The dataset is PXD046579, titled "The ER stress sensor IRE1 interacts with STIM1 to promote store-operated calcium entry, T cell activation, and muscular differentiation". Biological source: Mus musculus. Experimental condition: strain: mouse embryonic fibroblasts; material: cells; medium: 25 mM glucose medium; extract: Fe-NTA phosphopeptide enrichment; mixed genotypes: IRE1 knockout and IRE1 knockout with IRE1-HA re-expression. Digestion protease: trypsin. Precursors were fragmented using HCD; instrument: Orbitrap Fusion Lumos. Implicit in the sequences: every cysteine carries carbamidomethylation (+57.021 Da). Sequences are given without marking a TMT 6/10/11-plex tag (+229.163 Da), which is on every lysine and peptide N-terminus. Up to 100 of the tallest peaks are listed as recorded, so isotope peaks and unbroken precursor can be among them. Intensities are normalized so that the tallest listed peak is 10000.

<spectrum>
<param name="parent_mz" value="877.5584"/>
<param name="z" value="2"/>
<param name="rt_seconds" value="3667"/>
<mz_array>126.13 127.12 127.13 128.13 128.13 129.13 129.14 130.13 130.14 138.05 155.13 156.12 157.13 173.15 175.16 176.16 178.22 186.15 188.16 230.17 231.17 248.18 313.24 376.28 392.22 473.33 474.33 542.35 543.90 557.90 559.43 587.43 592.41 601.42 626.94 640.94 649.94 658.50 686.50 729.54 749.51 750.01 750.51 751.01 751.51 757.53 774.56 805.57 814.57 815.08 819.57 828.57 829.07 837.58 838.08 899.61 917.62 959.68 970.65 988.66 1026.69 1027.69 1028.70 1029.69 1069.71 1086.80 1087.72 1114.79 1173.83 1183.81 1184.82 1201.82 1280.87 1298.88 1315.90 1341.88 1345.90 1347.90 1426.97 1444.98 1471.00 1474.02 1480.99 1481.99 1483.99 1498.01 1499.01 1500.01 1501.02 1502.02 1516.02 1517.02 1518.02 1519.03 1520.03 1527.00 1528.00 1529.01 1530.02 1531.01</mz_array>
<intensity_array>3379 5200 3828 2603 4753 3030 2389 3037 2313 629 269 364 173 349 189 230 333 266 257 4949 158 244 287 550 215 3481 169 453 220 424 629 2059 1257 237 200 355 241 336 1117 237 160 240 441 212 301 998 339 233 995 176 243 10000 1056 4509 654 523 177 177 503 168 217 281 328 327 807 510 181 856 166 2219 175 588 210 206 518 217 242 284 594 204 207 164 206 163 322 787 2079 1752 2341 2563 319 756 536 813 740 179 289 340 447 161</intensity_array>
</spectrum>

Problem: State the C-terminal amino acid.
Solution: Lysine (K)

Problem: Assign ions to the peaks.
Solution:
376.28  y1 +K
473.33  y2 +P
587.43  b1 +K
686.50  b2 +V
757.53  b3 +A
1114.79  b4 +K
557.90  b4(2+)
542.35  y3-H3PO4
899.61  y4-H3PO4
970.65  y5-H3PO4
1069.71  y6-H3PO4
1183.81  b5-H3PO4
592.41  b5-H3PO4(2+)
1280.87  b6-H3PO4
640.94  b6-H3PO4(2+)
559.43  a1
658.50  a2
729.54  a3
1086.80  a4
828.57  prec-H3PO4(2+)
230.17  cleaved tag
126.13  reporter ion
127.12  reporter ion
127.13  reporter ion
128.13  reporter ion
128.13  reporter ion
129.13  reporter ion
129.14  reporter ion
130.13  reporter ion
130.14  reporter ion
231.17  cleaved tag iso1
474.33  y2 iso1
829.07  prec-H3PO4(2+) iso1
1184.82  b5-H3PO4 iso1

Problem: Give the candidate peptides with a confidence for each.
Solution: KVAKS(ph)PK
Est. probability: 0.99